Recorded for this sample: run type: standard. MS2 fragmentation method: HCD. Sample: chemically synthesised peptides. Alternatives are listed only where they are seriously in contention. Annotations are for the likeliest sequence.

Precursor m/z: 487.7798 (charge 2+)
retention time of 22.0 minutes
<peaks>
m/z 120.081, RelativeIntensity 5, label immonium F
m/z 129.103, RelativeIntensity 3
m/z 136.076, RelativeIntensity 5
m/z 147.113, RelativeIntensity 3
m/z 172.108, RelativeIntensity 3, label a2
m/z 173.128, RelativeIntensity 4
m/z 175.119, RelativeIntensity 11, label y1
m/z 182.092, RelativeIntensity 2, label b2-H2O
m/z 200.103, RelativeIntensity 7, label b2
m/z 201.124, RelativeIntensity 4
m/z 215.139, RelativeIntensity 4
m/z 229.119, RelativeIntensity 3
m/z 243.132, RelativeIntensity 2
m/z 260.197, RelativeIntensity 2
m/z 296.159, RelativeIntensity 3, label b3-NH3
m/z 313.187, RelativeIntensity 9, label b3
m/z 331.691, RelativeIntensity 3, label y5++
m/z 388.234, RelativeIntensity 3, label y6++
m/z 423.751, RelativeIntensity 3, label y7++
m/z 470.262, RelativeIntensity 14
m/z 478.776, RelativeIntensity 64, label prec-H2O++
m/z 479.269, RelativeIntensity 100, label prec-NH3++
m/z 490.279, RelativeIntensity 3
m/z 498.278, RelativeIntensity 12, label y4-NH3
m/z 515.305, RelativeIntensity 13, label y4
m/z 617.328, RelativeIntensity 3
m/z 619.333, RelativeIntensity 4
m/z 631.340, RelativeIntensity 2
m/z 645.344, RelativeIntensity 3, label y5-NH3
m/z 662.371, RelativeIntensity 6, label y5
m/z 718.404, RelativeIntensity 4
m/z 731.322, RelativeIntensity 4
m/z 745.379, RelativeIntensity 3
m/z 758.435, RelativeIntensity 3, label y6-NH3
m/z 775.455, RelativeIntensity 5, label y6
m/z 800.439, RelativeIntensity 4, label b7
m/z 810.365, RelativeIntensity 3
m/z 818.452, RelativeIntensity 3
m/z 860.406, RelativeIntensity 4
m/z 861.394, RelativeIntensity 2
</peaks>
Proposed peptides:
1. QALFPSRR	very high, 99%
Mods: none
Error: -0.7 ppm
Observed mass: 973.545 Da